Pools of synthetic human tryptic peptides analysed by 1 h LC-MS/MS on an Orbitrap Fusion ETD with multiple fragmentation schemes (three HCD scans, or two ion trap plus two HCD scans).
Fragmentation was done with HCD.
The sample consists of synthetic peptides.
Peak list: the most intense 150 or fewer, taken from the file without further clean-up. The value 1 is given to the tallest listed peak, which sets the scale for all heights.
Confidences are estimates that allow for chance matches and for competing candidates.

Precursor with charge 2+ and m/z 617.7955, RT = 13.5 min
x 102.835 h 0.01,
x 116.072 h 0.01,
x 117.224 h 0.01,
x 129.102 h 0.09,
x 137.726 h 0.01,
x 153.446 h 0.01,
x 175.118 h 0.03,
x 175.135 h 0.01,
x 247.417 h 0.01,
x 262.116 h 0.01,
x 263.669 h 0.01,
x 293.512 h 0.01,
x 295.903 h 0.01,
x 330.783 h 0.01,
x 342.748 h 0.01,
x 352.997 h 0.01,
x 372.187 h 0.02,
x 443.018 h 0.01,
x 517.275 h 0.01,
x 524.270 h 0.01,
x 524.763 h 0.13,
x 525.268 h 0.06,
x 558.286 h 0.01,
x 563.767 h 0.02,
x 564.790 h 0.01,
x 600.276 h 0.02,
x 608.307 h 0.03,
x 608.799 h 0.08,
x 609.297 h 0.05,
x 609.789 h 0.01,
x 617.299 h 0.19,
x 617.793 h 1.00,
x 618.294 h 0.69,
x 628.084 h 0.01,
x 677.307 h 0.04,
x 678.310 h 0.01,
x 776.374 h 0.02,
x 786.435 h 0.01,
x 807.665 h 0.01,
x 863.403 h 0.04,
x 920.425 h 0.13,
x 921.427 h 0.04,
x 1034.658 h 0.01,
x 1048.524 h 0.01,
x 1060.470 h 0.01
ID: GEKGSVC[Carbamidomethyl]GAVDR
Probability correct: 99%
Monoisotopic mass: 1233.5772 Da; Precursor mass error: -0.6 ppm; Intensity explained: 82%; Measured neutral mass: 1233.576 Da
Peak labels: 617.793 prec^2, 618.294 prec^2 iso1, 920.425 y9, 524.763 y10^2, 608.799 prec-H2O^2, 525.268 y10^2 iso1, 609.297 prec-H2O^2 iso1, 677.307 y6, 863.403 y8, 921.427 y9 iso1, 175.118 y1, 372.187 b4, 776.374 y7, 1048.524 y10, 1060.470 b11, 558.286 b6, 678.310 y6 iso1, 517.275 y5